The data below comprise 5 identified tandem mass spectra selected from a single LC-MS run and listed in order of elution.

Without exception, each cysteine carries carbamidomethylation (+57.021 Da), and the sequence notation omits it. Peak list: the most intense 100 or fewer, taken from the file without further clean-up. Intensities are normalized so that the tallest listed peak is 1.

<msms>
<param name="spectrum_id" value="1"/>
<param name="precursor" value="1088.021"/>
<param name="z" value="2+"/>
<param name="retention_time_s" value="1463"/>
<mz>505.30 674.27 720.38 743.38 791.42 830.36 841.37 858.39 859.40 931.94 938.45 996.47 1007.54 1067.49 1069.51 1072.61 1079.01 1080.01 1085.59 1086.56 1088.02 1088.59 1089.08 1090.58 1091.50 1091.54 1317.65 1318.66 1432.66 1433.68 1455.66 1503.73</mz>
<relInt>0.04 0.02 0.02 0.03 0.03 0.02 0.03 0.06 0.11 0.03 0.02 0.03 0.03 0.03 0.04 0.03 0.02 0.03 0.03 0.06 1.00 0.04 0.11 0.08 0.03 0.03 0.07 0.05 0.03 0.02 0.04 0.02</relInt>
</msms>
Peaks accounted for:
y5: 505.30
y7: 720.38
y8: 791.42
y9: 938.45
y13: 1317.65
y14: 1432.66
y15: 1503.73
y19++: 931.94
b8: 743.38
b9: 858.39
b11: 1069.51
b15: 1455.66
b9-NH3: 841.37
prec-H2O++: 1079.01
prec++: 1088.02
y13 M+1: 1318.66
Candidates: {"IAQGSQSADPNPAM(+15.99)ASQTASVK": "probable"}
Precursor neutral mass: 2174.027 Da
Residues whose order the peaks leave open: I1-Q3, G4-S7, P10-N11, P12-A13, S16-Q17, T18-K22

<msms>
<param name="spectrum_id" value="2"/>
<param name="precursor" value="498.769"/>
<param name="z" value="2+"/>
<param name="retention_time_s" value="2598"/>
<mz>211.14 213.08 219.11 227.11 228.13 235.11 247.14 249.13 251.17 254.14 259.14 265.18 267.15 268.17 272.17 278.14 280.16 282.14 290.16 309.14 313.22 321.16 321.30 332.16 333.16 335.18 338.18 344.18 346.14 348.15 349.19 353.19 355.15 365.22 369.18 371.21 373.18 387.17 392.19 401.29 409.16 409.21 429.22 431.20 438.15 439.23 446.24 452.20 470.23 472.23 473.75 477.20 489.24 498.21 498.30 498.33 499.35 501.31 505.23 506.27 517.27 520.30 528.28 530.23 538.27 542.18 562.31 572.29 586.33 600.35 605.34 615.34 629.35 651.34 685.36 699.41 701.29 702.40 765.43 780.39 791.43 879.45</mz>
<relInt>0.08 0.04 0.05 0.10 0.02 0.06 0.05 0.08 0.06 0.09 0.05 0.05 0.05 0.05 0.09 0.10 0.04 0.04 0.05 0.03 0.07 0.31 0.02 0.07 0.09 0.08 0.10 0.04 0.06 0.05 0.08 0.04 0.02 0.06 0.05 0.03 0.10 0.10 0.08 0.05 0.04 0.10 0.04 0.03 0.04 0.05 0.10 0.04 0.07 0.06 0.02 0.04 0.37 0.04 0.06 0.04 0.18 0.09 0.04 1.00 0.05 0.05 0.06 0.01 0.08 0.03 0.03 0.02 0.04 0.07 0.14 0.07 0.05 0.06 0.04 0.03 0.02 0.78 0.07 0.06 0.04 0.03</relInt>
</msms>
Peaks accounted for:
y2: 338.18
y3: 409.21
y4: 506.27
y5: 605.34
y6: 702.40
b3: 392.19
y2-NH3: 321.16
y4-NH3: 489.24
y6-NH3: 685.36
a2: 267.15
int. AY: 235.11
int. PVPAY: 528.28
Candidates: {"FFPVPAYR": "secure"}
Precursor neutral mass: 995.523 Da
Residues whose order the peaks leave open: Y7-R8

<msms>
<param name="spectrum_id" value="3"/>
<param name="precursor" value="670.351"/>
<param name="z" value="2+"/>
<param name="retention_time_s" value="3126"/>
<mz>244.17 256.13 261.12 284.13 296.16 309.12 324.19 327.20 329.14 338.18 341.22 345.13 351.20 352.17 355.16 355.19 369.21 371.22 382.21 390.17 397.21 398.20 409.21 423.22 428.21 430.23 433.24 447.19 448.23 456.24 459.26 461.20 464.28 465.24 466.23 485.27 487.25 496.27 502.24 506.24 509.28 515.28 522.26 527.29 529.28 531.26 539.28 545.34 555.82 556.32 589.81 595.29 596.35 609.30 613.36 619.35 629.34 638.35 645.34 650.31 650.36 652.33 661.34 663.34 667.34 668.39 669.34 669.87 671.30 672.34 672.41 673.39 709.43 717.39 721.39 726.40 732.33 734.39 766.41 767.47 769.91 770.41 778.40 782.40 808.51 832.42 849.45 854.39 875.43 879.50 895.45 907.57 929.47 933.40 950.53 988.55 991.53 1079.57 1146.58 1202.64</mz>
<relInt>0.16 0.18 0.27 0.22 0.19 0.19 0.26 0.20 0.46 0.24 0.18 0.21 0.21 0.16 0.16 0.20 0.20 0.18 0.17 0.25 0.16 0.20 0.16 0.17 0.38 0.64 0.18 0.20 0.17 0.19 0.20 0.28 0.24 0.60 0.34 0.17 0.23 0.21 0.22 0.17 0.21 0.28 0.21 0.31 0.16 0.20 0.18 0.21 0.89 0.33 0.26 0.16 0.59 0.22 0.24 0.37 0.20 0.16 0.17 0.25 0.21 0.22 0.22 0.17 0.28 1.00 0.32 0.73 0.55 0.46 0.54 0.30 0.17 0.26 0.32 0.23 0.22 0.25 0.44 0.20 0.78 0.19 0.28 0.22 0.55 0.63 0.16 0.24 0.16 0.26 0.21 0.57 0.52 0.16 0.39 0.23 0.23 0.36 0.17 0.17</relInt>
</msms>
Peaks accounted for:
y6: 766.41
y7: 879.50
y8: 950.53
y9: 1079.57
b2: 261.12
b3: 390.17
b4: 461.20
prec-CH4SO++: 638.35
prec-H2O++: 661.34
Candidates: {"M(+15.99)LEALDYSLIR": "probable"}
Precursor neutral mass: 1338.687 Da
Residues whose order the peaks leave open: M1-L2, D6-R11

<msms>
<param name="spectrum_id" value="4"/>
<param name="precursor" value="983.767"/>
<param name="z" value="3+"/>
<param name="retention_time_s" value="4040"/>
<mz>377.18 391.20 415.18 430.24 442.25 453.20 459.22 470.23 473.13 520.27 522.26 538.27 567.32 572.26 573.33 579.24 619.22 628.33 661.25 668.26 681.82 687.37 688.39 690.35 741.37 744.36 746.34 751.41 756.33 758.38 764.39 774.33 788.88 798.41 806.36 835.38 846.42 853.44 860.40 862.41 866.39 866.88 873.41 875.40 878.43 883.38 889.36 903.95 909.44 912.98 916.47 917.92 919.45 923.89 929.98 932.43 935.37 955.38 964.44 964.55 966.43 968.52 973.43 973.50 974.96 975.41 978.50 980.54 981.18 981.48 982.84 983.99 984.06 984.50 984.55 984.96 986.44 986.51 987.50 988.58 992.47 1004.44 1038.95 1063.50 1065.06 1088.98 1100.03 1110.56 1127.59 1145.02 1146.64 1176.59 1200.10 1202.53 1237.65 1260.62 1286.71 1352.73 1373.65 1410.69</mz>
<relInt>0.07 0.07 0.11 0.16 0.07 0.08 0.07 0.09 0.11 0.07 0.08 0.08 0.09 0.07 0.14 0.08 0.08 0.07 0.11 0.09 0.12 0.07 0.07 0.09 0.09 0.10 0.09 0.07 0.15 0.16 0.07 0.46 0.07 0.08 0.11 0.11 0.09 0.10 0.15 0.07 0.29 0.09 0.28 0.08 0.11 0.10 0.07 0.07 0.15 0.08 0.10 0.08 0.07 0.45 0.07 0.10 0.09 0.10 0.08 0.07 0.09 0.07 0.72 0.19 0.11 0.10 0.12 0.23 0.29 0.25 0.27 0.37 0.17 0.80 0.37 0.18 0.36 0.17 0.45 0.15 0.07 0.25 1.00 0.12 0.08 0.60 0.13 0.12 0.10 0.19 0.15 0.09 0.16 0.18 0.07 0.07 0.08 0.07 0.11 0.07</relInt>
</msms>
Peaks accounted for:
y4: 430.24
y16++: 923.89
y17++: 973.43
y18++: 1038.95
y20++: 1145.02
y21++: 1202.53
b4: 415.18
b6: 661.25
b7: 774.33
b8: 873.41
b9: 1004.44
b7-H2O: 756.33
a7: 746.34
int. MDLV: 459.22
Candidates: {"GIEDMDLVMVDPWCVGYHSEADAPSR": "probable"}
Precursor neutral mass: 2948.279 Da
Residues whose order the peaks leave open: G1-D4, D11-D22, A23-R26

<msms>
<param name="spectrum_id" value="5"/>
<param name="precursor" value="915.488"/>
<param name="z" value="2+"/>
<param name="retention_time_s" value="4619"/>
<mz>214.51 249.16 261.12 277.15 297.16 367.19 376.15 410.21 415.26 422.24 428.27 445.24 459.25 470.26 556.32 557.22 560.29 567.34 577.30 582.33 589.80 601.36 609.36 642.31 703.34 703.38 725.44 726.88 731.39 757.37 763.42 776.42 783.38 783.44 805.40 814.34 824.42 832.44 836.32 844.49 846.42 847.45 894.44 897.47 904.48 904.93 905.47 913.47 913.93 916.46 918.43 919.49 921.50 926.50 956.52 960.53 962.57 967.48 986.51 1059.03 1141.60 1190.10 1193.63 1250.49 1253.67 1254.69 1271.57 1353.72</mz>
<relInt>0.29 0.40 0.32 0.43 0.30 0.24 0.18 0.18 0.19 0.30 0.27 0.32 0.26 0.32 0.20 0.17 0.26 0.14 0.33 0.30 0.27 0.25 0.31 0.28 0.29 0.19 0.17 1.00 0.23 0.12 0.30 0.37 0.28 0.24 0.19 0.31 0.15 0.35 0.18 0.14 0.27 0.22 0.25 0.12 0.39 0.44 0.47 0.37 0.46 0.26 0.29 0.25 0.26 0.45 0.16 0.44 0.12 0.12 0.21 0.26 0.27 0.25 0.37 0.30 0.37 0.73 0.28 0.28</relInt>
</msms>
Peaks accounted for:
y3: 422.24
y7: 926.50
y10: 1253.67
b2: 277.15
b5: 577.30
b7: 805.40
b8: 904.48
a2: 249.16
Candidates: {"YLNSVLDVYELVFQK": "probable"}
Precursor neutral mass: 1828.961 Da
Residues whose order the peaks leave open: Y1-L2, N3-V5, L6-D7, Y9-V12, F13-K15

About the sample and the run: The sample was sourced from Arabidopsis thaliana. GS-tagged KNL2 was affinity-purified on IgG magnetic beads from PSB-D cell extracts, separated by SDS-PAGE, and the gel lanes were sliced and digested in-gel with trypsin. Peptides were run on a C18 nanoLC coupled to a maXis plus UHR-QTOF with DDA and CID. Conditions of this sample: extract: IgG bead affinity purification, in-gel tryptic digest. For digestion, trypsin was used. Run on maXis.